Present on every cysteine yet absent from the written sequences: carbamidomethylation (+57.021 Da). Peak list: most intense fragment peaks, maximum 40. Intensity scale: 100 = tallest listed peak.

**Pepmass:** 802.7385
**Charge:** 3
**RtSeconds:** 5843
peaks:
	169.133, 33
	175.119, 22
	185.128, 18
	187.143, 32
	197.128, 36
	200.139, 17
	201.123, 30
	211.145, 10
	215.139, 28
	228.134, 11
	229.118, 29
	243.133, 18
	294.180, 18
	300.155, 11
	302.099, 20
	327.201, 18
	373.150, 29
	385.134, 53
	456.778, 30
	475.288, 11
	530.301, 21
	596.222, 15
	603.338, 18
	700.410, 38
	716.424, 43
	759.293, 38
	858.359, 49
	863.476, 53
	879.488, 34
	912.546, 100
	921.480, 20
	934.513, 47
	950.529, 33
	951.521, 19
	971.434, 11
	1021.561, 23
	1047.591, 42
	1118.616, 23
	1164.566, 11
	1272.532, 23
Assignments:
294.180,y2
879.488,y8
950.529,y9
1021.561,y10
596.222,b5
759.293,b6
858.359,b7
971.434,b8
1272.532,b11
300.155,LDA internal
302.099,DAD internal
327.201,LAAA internal
475.288,VYVL internal
Best candidate: EHDDVYVLDADLAAATQTAIFK (prob. 0.90)
Monoisotopic mass: 2405.1751 Da | Error: +7.7 ppm | Intensity explained: 27% | Backbone bonds with an ion: 9 of 21 | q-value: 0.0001

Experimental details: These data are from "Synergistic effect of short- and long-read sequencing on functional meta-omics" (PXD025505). The protein sample was treated with trypsin for digestion. Analysis was carried out on Q Exactive HF.